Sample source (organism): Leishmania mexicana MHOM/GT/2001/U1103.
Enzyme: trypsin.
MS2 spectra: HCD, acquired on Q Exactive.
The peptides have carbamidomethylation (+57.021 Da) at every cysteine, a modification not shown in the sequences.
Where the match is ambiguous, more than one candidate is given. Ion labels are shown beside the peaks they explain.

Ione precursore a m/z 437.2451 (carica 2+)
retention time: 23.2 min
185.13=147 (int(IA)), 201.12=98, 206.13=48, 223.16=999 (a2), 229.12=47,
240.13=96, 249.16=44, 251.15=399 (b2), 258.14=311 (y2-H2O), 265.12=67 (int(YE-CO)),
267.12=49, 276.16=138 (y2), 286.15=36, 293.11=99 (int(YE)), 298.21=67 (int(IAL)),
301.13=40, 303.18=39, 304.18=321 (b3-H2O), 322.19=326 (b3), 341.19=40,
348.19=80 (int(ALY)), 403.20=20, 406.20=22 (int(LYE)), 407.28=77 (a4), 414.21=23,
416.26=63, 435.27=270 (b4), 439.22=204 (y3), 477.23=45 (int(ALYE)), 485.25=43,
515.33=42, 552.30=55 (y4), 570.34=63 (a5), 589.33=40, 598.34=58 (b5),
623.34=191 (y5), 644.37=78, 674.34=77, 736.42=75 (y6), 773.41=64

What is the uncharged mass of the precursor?
Take the m/z, subtract 1.00728, multiply what remains by 2, and you get 872.476 Da.

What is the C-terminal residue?
Lysine, i.e. K.

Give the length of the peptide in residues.
7 residues long.

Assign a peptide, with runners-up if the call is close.
HIALYEK (confidence 0.99)

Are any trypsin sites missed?
It has none.

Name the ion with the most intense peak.
The peak at m/z 223.16 is the ion a2, which here means the first 2 residues (HI), charge 1+, minus CO.